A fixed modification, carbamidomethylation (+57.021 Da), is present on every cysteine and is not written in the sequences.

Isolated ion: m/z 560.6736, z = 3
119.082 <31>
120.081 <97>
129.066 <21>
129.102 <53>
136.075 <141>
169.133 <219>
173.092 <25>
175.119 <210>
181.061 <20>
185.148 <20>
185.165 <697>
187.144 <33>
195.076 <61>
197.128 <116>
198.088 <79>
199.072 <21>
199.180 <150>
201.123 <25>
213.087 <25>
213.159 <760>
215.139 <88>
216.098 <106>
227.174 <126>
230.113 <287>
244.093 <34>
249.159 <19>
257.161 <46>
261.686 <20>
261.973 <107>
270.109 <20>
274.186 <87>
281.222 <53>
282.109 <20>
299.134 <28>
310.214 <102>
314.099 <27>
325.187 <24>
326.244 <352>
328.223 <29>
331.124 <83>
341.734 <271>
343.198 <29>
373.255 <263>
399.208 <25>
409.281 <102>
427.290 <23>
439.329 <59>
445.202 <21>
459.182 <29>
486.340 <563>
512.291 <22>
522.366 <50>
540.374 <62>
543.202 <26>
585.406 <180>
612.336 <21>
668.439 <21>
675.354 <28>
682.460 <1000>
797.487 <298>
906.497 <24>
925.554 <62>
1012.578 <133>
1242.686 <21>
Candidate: IVIITQSQDPVIVVR - high, 99%
Modifications: none
Mass error: +0.5 ppm
Intensity explained: 88%
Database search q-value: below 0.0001
Peak assignments: 169.133 = internal-PV-CO | 175.119 = y1 | 185.165 = a2 | 187.144 = internal-IT-CO | 197.128 = internal-PV | 198.088 = internal-QS-H2O | 199.180 = internal-II-CO | 213.087 = internal-DP | 213.159 = b2 | 215.139 = internal-IT | 216.098 = internal-QS | 227.174 = internal-II | 230.113 = internal-TQ | 244.093 = internal-QD | 257.161 = y2-NH3 | 274.186 = y2 | 310.214 = internal-PVI | 325.187 = internal-ITQ-H2O | 326.244 = b3 | 328.223 = internal-IIT | 331.124 = internal-SQD | 341.734 = y6 2+ | 343.198 = internal-ITQ | 373.255 = y3 | 409.281 = internal-PVIV | 427.290 = internal-VIIT | 439.329 = b4 | 445.202 = internal-TQSQ | 459.182 = internal-QSQD | 486.340 = y4 | 522.366 = b5-H2O | 540.374 = b5 | 585.406 = y5 | 612.336 = y11-H2O 2+ | 668.439 = b6 | 682.460 = y6 | 797.487 = y7 | 925.554 = y8 | 1012.578 = y9

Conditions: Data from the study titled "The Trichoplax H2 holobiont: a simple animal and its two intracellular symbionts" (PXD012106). Biological source: Trichoplax sp. H2. The sample: material: whole animals. Cleaved with trypsin. Mass spectrometer: Q Exactive. Fragmentation method: HCD.